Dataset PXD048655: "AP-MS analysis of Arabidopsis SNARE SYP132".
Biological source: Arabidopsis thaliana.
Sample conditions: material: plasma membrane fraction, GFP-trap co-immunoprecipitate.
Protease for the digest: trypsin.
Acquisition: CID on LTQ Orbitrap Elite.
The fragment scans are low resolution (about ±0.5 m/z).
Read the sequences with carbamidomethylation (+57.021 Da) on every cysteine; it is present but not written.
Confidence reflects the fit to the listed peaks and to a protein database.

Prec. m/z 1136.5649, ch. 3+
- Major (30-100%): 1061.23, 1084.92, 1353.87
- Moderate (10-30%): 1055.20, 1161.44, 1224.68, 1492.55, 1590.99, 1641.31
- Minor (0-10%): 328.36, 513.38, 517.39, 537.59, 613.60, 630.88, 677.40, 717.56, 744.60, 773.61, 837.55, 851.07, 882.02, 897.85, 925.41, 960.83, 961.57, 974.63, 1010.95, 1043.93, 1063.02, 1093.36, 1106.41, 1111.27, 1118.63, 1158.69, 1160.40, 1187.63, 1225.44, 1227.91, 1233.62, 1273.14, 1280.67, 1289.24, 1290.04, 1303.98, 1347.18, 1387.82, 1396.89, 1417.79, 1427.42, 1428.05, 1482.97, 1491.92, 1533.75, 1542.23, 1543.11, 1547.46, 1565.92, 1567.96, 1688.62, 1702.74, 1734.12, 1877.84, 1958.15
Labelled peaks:
y6	717.56
y8	974.63
y13(2+)	773.61
y19(2+)	1111.27
y21(2+)	1224.68
y22(2+)	1289.24
y23(2+)	1353.87
y24(2+)	1427.42
y25(2+)	1491.92
y26(2+)	1542.23
y27(2+)	1590.99
y28(3+)	1084.92
b11	1187.63
b28-H2O(2+)	1565.92
y27-H2O(3+) or y27-NH3(3+)	1055.20
Proposed peptide: GVAPTEFEEQVTQALFDLENTNQELKSELK - fairly high, 90%
Molecular formula: C149H235N37O54 | Error: -1.5 ppm | Share of listed intensity explained: 39% | Cleavages seen: 12 of 29 | Protein's organism: Arabidopsis thaliana | Measured neutral mass: 3406.673 Da | Residues the ladder does not order: G1-V2, Q10-V11, T12-D17, L18-N22, Q23-E24, L25-K30